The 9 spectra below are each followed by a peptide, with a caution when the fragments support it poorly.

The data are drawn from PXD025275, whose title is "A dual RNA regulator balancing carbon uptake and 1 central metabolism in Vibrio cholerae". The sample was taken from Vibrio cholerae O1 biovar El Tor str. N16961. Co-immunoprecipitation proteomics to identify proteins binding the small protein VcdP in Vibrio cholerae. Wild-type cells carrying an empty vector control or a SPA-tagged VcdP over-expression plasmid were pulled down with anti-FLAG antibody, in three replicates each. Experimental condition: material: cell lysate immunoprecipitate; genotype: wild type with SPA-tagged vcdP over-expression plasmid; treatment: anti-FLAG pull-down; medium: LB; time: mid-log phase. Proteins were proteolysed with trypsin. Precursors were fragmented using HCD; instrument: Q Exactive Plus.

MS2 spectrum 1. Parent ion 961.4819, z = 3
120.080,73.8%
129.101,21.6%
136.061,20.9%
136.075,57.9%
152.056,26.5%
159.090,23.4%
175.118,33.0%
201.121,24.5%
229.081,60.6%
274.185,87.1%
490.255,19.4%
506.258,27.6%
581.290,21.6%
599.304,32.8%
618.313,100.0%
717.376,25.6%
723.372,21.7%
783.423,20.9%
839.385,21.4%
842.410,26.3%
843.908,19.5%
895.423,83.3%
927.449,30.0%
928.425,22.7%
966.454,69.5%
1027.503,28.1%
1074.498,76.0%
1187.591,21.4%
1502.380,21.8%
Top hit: ELGAEVIAMGVEPN[Deamidated]GLNINDQVGATDVR
ID confidence: likely, 75%
Competing matches: ELGAEVIAMGVEPNGLN[Deamidated]INDQVGATDVR [unlikely, 10%]
Assigned peaks for the leading candidate: y1 175.118 | y2 274.185 | y4 490.255 | y6 618.313 | y7 717.376 | y10 1074.498 | y11 1187.591 | y16 2+ 842.410 | b6 599.304 | b8 783.423 | b6-H2O 581.290

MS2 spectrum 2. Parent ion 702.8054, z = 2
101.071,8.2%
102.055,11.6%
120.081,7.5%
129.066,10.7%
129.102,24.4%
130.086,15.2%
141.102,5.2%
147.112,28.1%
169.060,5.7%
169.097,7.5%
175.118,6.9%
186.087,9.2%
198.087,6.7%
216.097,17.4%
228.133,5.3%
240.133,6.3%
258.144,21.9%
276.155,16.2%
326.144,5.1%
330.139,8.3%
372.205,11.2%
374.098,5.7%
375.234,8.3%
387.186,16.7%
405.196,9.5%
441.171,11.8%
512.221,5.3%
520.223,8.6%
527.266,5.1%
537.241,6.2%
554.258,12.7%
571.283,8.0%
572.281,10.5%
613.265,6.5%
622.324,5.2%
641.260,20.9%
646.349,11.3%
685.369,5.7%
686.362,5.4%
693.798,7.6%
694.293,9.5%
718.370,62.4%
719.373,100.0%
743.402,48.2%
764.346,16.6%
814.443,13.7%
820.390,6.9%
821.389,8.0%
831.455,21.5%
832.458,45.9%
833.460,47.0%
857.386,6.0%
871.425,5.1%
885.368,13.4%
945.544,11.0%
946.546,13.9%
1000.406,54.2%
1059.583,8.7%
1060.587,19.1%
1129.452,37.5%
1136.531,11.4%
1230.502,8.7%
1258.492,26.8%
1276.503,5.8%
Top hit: SN[Ammonia-loss]GNREPFDEEK
ID confidence: possible, 45%
Competing matches: SNGN[Ammonia-loss]REPFDEEK [unlikely, 25%]
Assigned peaks for the leading candidate: y1 147.112 | y2 276.155 | y3 405.196 | y4 520.223 | y6 764.346 | b5 512.221 | b6 641.260 | b9 1000.406 | b10 1129.452 | b11 1258.492 | y1-H2O 129.102 | y1-NH3 130.086 | y2-H2O 258.144 | y3-H2O 387.186 | a6 613.265 | a11 1230.502 | prec-H2O 2+ 693.798 | prec-NH3 2+ 694.293 | Imm-E 102.055 | Imm-F 120.081

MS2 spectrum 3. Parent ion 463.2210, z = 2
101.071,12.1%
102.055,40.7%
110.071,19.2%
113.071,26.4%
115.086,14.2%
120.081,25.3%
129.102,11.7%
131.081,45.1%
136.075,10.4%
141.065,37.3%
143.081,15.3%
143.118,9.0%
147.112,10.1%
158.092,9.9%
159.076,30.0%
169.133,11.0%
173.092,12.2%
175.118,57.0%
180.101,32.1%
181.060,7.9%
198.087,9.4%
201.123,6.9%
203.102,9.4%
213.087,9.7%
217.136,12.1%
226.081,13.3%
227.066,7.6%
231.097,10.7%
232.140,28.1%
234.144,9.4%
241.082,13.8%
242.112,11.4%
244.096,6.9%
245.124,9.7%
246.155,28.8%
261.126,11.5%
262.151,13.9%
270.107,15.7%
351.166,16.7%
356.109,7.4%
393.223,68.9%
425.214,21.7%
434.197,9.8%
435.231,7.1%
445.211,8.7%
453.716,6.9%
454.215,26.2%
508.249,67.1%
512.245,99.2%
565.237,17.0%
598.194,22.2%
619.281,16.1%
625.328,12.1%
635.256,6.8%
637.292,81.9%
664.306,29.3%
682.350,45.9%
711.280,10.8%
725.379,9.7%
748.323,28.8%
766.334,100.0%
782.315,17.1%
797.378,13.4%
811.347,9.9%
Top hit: QN[Deamidated]GLSYSR
ID confidence: confident, 99%
Competing matches: none found
Assigned peaks: y1 175.118 | y2 262.151 | y3 425.214 | y4 512.245 | y5 625.328 | y6 682.350 | y7 797.378 | y1-NH3 158.092 | y2-NH3 245.124 | b2-H2O 226.081 | b2-NH3 227.066 | a1 101.071 | prec-H2O 2+ 454.215 | Imm-Y 136.075

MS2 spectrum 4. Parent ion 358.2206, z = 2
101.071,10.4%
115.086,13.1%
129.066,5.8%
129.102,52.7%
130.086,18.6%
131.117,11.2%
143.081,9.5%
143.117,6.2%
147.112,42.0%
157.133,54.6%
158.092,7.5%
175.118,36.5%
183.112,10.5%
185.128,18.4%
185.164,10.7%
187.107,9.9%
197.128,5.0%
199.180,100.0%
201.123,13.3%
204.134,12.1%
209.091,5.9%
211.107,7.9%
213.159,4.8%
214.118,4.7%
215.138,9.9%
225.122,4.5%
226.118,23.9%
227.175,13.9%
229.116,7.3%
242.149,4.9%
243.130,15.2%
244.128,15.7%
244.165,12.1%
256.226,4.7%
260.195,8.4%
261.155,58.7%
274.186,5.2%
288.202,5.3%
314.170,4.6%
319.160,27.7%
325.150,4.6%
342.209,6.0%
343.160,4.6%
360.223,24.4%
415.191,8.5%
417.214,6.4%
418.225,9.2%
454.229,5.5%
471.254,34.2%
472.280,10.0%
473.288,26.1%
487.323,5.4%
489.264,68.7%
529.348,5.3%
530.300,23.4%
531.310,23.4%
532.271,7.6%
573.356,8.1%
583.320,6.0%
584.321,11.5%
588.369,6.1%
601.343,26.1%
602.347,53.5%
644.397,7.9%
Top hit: LIAP[Oxidation]TGK
ID confidence: possible, 40%
Competing matches: ILDAGVK [unlikely, 35%]; DLLLGGK [unlikely, 5%]
Assigned peaks for the leading candidate: y1 147.112 | y2 204.134 | y4 418.225 | y5 489.264 | y6 602.347 | b2 227.175 | y1-H2O 129.102 | y1-NH3 130.086 | y2-NH3 187.107 | y5-H2O 471.254 | a2 199.180 | AP[Oxidation]TG internal 343.160

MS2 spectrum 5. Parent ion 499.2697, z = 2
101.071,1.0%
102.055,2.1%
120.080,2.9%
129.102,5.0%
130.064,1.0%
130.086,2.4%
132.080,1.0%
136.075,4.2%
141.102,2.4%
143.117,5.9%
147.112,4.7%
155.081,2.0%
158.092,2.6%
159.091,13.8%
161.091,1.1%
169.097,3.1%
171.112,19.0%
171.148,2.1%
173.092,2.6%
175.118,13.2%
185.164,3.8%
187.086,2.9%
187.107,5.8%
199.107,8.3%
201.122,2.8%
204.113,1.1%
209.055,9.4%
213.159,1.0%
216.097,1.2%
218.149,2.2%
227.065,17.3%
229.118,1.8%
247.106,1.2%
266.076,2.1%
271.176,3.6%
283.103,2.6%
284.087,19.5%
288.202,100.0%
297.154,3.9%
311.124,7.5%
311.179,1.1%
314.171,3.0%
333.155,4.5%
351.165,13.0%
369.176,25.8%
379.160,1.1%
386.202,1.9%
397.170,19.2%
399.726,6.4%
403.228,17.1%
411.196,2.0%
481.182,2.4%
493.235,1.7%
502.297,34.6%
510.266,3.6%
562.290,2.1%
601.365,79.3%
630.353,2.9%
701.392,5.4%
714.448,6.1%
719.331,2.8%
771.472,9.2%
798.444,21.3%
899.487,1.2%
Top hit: EN[Ammonia-loss]GIVVDIR
ID confidence: likely, 75%
Competing matches: none found
Assigned peaks: y1 175.118 | y2 288.202 | y3 403.228 | y4 502.297 | y5 601.365 | y6 714.448 | y7 771.472 | b2 227.065 | b3 284.087 | b4 397.170 | y1-NH3 158.092 | y2-NH3 271.176 | y3-NH3 386.202 | b2-H2O 209.055 | b3-H2O 266.076 | b4-H2O 379.160 | a1 102.055 | a4 369.176 | GI-CO internal 143.117 | GI internal 171.112 | IV-CO internal 185.164 | DI-CO internal 201.122 | IV internal 213.159 | DI internal 229.118 | VVD internal 314.171

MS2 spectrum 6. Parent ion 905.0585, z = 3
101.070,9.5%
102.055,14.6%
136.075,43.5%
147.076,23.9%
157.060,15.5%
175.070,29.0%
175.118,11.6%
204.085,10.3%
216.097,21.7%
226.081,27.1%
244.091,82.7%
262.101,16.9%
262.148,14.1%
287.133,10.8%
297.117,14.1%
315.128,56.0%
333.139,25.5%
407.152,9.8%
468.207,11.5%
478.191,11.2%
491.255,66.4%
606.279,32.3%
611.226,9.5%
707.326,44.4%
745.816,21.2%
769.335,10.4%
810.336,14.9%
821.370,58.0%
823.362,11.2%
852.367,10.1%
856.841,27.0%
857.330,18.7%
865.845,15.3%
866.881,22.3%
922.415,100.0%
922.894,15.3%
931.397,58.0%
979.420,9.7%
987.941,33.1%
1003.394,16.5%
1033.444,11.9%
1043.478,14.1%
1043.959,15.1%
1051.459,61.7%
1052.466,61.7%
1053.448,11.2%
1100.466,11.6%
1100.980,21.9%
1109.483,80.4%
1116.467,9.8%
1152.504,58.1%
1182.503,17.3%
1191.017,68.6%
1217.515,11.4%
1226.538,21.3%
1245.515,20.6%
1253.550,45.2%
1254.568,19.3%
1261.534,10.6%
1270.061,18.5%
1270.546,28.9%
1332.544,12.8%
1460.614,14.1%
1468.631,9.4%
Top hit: SSSAYDQIELESQTTETNTDTQSR + a sodium ion in place of a proton (+21.982 Da) (site open)
ID confidence: probable, 90%
Competing matches: none found
Assigned peaks: y1 175.118 | y2 262.148 | y4 491.255 | y5 606.279 | y6 707.326 | y7 821.370 | y8 922.415 | y9 1051.459 | y10 1152.504 | y11 1253.550 | y13 1468.631 | y14 2+ 810.336 | y15 2+ 866.881 | y16 2+ 931.397 | y17 2+ 987.941 | y19 2+ 1109.483 | y20 2+ 1191.017 | y21 2+ 1226.538 | y22 2+ 1270.061 | b2 175.070 | b3 262.101 | b4 333.139 | b6 611.226 | b8 852.367 | b11 1245.515 | b12 1332.544 | b13 1460.614 | y9-H2O 1033.444 | y16-NH3 2+ 922.894 | y17-NH3 2+ 979.420 | y19-H2O 2+ 1100.466 | y19-NH3 2+ 1100.980 | y20-NH3 2+ 1182.503 | y21-H2O 2+ 1217.515 | y22-NH3 2+ 1261.534 | b2-H2O 157.060 | b3-H2O 244.091 | b4-H2O 315.128 | b5-H2O 478.191 | a2 147.076 | SQ internal 216.097 | YDQ internal 407.152 | Imm-Q 101.070 | Imm-E 102.055 | Imm-Y 136.075 | y9 iso1 1052.466

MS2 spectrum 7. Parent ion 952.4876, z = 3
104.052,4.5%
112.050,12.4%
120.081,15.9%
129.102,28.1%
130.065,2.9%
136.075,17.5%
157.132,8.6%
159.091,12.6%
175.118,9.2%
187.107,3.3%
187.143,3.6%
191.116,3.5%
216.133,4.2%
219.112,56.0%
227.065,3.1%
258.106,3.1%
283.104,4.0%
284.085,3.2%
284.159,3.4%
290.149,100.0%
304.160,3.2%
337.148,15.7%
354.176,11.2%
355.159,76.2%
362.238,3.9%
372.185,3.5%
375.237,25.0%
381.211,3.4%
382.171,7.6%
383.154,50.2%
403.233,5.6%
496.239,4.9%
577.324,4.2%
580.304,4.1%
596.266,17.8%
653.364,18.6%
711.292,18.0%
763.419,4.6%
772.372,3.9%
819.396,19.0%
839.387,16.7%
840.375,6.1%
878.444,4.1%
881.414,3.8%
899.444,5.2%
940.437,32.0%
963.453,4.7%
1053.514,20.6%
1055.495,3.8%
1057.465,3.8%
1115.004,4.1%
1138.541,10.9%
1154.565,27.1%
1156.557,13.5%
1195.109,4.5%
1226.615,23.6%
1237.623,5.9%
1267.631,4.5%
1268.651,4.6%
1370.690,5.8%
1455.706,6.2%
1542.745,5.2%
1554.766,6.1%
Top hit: FAAIPTTVGAGSEVSSAAVM[Oxidation]LDSVTNSKK picked at isotope +1
ID confidence: probable, 90%
Competing matches: none found
Assigned peaks: y3 362.238 | y5 577.324 | y7 763.419 | y8 878.444 | y11 1237.623 | y19 2+ 963.453 | y25 2+ 1226.615 | b2 219.112 | b3 290.149 | b4 403.233 | y1-H2O 129.102 | b15-H2O 1370.690 | a2 191.116 | a4 375.237 | Imm-M 104.052 | Imm-F 120.081

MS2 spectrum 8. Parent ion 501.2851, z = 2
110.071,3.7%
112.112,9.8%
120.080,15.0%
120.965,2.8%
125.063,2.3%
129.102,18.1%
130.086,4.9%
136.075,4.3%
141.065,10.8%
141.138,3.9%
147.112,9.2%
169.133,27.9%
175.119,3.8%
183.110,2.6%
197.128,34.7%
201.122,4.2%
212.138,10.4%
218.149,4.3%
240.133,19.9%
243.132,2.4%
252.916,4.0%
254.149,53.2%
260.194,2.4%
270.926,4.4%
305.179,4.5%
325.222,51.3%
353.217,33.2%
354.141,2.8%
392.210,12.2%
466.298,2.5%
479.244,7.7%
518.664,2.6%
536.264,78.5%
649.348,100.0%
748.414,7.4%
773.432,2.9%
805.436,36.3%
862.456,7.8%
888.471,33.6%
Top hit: [Delta:H(2)C(2)]-IGGVLGSSSAK
ID confidence: likely, 80%
Competing matches: none found
Assigned peaks: y1 147.112 | y2 218.149 | y3 305.179 | y4 392.210 | y5 479.244 | y6 536.264 | y7 649.348 | y8 748.414 | y9 805.436 | y10 862.456 | b2 197.128 | b3 254.149 | b4 353.217 | b5 466.298 | y1-H2O 129.102 | y1-NH3 130.086 | y2-NH3 201.122 | a1 112.112 | a2 169.133 | a4 325.222

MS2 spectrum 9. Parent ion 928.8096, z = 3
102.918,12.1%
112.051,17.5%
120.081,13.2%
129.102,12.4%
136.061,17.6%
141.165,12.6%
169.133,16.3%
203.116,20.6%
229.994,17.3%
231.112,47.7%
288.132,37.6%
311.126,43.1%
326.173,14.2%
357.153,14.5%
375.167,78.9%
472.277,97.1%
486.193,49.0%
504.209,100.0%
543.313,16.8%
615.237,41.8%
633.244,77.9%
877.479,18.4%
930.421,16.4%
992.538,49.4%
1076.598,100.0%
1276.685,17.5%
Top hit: [Delta:H(2)C(2)]-FGGSEEPAPVVEQRPAEPAPVAAPVEK
ID confidence: possible, 40%
Competing matches: none found
Assigned peaks: y4 472.277 | y5 543.313 | y19 2+ 992.538 | y21 2+ 1076.598 | b2 231.112 | b3 288.132 | b4 375.167 | b5 504.209 | b6 633.244 | y1-H2O 129.102 | b4-H2O 357.153 | b5-H2O 486.193 | b6-H2O 615.237 | a2 203.116 | PVE internal 326.173 | Imm-F 120.081